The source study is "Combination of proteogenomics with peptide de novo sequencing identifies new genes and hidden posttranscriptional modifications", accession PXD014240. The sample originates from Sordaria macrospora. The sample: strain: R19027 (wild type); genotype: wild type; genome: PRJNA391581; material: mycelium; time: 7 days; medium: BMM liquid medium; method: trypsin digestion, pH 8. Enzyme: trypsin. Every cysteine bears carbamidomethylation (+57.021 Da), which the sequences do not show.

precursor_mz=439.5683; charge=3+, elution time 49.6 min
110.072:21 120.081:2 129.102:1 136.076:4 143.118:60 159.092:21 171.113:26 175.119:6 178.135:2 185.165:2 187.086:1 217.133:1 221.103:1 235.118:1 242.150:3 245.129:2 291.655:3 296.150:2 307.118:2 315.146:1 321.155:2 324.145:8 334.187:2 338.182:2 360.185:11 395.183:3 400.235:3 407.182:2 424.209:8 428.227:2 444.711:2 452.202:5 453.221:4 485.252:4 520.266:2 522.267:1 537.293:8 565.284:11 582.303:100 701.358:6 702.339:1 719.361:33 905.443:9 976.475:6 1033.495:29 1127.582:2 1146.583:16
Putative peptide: AVLGAWHPFYR (very high)
Elemental formula: C65H89N17O13
Calculated mass: 1315.6826 Da
Mass error: +0.4 ppm
Matched intensity: 88%
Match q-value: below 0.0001
Protein match: alpha-glucosidase (SMACR_08660, A0A8S8ZKC9)
Position in protein: 611-621
Species: Sordaria macrospora
Specificity: one end was not made by the enzyme
Interpreted peaks: 110.072 H immonium, 120.081 F immonium, 136.076 Y immonium, 143.118 a2, 159.092 W immonium, 171.113 b2, 175.119 y1, 217.133 internal-PF-28, 235.118 internal-HP, 242.150 internal-LGA, 245.129 internal-PF, 291.655 y4^2, 296.150 internal-WH-28, 315.146 internal-GAW, 321.155 y2-17, 324.145 internal-WH, 338.182 y2, 360.185 y5^2, 395.183 internal-AWH, 428.227 internal-LGAW, 444.711 y6-17^2, 452.202 internal-GAWH, 453.221 y6^2, 485.252 y3, 582.303 y4, 702.339 y5-17, 719.361 y5, 905.443 y6, 976.475 y7, 1033.495 y8, 1146.583 y9